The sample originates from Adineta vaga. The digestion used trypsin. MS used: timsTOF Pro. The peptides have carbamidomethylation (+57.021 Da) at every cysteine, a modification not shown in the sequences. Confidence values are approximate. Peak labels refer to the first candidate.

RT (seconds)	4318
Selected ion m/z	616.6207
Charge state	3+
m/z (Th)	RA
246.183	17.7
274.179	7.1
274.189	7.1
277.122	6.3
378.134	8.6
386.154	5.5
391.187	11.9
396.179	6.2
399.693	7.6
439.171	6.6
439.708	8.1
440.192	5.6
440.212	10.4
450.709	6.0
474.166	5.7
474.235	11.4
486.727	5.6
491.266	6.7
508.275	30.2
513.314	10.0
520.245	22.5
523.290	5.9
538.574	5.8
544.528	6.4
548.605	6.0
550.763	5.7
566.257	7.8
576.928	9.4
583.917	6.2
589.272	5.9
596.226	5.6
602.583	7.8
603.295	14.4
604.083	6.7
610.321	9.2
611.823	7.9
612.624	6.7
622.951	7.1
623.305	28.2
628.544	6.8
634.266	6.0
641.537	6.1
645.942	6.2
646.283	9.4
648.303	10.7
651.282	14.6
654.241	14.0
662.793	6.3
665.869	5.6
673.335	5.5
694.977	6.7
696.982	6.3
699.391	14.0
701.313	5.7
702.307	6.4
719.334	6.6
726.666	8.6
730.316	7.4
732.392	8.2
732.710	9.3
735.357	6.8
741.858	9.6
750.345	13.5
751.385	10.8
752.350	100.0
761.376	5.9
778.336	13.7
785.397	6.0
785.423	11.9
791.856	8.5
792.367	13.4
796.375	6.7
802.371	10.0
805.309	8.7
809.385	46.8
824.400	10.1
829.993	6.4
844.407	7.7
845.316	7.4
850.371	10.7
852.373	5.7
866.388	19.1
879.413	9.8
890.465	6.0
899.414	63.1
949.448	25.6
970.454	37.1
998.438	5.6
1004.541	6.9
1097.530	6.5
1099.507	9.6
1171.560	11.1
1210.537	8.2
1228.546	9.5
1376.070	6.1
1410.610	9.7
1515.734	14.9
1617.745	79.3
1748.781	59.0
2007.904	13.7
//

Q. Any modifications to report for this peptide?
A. Nope.

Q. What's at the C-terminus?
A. K (lysine).

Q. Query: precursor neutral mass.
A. With 1.00728 as the proton mass, (m/z − 1.00728) × 3 = 1846.840 Da.

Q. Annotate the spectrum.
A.
246.183: y2 +VK
508.275: y4 +FD
623.305: y5 +D
752.350: y6 +E
899.414: y7 +F
970.454: y8 +A
1617.745: y13
809.385: y13^2
1748.781: y14 +M
474.235: b4
750.345: b6 +FE
439.708: b7^2 +Q
949.448: b8 +A
1210.537: y10-17
866.388: y14-17^2
603.295: b5-18

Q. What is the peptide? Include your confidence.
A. VMDKFEQAFEDFDVK - 0.99

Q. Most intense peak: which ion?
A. m/z 752.350 corresponds to y6, i.e. the last 6 residues (EDFDVK), charge 1+.

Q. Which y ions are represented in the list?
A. y2, y4, y5, y6, y7, y8, y13 and y14.